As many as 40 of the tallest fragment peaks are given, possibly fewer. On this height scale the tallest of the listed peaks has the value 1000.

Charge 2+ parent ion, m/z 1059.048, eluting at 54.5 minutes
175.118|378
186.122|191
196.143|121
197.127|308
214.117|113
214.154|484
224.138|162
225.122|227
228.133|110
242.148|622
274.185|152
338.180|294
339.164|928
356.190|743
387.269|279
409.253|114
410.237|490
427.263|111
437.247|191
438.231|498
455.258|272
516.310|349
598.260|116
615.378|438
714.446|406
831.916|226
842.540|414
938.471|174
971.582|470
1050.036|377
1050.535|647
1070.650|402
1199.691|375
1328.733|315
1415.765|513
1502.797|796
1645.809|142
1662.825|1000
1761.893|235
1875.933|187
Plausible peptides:
* QLNVC(+57.02)SSEEVEKVVEIVR (high, 99%)
Elemental formula: C89H153N25O32S | Explained intensity: 93% | Cleavages seen: 16 of 17 | Neutral mass: 2116.081 Da | Stretches of unproven order: Q1-L2
Identified fragments:
175.118  y_1
274.185  y_2
387.269  y_3
516.310  y_4
615.378  y_5
714.446  y_6
842.540  y_7
971.582  y_8
1070.650  y_9
1199.691  y_10
1328.733  y_11
1415.765  y_12
1502.797  y_13
1662.825  y_14
831.916  y_14^2
1761.893  y_15
1875.933  y_16
938.471  y_16^2
242.148  b_2
356.190  b_3
455.258  b_4
1645.809  y_14-NH3
224.138  b_2-H2O
225.122  b_2-NH3
338.180  b_3-H2O
339.164  b_3-NH3
437.247  b_4-H2O
438.231  b_4-NH3
598.260  b_5-NH3
214.154  a_2
427.263  a_4
1050.036  precursor-H2O^2
1050.535  precursor-NH3^2
186.122  NV-CO internal
214.117  NV internal
228.133  LN internal

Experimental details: Sample species: Homo sapiens. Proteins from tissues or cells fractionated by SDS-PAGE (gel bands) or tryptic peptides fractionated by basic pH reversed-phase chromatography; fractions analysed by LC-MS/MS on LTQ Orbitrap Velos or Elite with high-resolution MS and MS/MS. The experiment used HCD for fragmentation.